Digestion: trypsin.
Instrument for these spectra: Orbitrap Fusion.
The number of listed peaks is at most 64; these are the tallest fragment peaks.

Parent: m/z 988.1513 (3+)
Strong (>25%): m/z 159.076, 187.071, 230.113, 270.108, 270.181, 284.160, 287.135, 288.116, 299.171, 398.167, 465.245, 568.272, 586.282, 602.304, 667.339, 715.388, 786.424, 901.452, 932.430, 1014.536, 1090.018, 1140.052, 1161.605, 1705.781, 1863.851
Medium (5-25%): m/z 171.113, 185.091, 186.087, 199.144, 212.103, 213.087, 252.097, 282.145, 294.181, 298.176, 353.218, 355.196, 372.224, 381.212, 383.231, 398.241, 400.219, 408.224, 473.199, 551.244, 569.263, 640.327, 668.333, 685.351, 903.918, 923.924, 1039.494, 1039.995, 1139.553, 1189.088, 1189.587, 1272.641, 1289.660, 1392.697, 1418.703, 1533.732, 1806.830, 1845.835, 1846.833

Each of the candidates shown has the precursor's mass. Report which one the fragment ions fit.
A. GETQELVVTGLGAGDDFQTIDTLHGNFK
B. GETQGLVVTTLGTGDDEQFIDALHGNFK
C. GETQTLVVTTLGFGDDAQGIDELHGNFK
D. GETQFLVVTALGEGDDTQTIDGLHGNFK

B, GETQGLVVTTLGTGDDEQFIDALHGNFK.

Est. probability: 99%
Assignments: [(294.181, "y2"), (408.224, "y3"), (465.245, "y4"), (602.304, "y5"), (715.388, "y6"), (786.424, "y7"), (901.452, "y8"), (1014.536, "y9"), (1161.605, "y10"), (1289.660, "y11"), (1418.703, "y12"), (1533.732, "y13"), (1705.781, "y15"), (1806.830, "y16"), (903.918, "y16^2"), (1863.851, "y17"), (932.430, "y17^2"), (1039.494, "y19^2"), (1090.018, "y20^2"), (1139.553, "y21^2"), (1189.088, "y22^2"), (187.071, "b2"), (288.116, "b3"), (473.199, "b5"), (586.282, "b6"), (685.351, "b7"), (1272.641, "y11-17"), (1845.835, "y17-18"), (1846.833, "y17-17"), (270.108, "b3-18"), (398.167, "b4-18"), (568.272, "b6-18"), (667.339, "b7-18"), (159.076, "a2"), (171.113, "GL internal"), (186.087, "QG internal"), (199.144, "VV internal"), (212.103, "TQ-18 internal"), (230.113, "TQ internal"), (270.181, "GLV internal"), (287.135, "TQG internal"), (299.171, "QGL internal"), (398.241, "QGLV internal"), (400.219, "TQGL internal"), (1039.995, "y19^2 isotope"), (1140.052, "y21^2 isotope"), (1189.587, "y22^2 isotope")]